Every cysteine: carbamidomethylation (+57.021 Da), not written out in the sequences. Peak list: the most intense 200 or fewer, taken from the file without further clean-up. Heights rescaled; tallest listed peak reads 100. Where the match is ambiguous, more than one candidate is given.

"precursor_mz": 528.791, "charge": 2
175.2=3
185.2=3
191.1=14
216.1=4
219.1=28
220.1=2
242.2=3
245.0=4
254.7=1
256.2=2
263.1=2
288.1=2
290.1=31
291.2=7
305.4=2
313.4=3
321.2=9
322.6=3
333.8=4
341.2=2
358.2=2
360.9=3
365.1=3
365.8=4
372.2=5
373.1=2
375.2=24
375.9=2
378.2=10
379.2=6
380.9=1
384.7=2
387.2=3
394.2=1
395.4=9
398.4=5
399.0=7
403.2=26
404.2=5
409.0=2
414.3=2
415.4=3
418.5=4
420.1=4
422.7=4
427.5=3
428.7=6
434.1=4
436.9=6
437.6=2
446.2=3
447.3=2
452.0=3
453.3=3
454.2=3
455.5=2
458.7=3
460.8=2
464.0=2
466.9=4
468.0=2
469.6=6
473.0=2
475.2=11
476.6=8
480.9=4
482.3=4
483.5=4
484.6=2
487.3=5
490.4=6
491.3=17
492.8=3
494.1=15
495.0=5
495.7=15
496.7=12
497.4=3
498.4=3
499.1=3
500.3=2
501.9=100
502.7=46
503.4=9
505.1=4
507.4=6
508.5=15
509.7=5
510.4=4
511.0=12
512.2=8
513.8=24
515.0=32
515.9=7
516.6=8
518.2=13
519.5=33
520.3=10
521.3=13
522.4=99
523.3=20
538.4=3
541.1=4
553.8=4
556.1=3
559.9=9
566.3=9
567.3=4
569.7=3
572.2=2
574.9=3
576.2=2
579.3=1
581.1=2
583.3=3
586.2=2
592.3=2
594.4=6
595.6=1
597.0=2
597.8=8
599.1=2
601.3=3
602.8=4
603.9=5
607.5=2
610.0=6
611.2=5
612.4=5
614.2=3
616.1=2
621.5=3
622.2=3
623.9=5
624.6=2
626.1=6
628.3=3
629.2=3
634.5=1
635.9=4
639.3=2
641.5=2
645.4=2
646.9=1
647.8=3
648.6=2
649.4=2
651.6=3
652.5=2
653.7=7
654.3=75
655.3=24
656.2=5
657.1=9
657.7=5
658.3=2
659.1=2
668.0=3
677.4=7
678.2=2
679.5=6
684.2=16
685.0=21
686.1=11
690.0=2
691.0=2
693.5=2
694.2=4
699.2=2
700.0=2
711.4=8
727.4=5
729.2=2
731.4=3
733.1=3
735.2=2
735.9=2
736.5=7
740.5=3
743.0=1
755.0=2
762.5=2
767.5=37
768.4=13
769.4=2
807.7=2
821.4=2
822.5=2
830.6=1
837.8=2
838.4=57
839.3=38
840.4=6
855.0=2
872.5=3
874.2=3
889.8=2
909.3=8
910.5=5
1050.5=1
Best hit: FAAIYIGSSK, probability 0.99
Modified residues: none
Monoisotopic mass: 1055.5651 Da
Cleavages seen: 6 of 9
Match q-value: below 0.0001
Observed mass: 1055.567 Da
Order taken from the database: F1-A2, S8-K10
Identified fragments: a2 = 191.1, y2-H2O = 216.1, b2 = 219.1, b3 = 290.1, y3 = 321.2, a4 or y7-H2O(2+) = 375.2, y4 = 378.2, b4 = 403.2, b4 iso1 = 404.2, y5 = 491.3, prec-H2O(2+) = 519.5, b5 = 566.3, b5 iso1 = 567.3, y6 = 654.3, y6 iso1 = 655.3, b7 = 736.5, y7 = 767.5, y7 iso1 = 768.4, y8 = 838.4, y8 iso1 = 839.3

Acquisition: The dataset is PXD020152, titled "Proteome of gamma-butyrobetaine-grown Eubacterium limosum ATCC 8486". Taxonomy: Eubacterium limosum. The proteins were cleaved with trypsin. Run on Orbitrap Fusion. Fragment masses are of low resolution, good to about 0.5 m/z.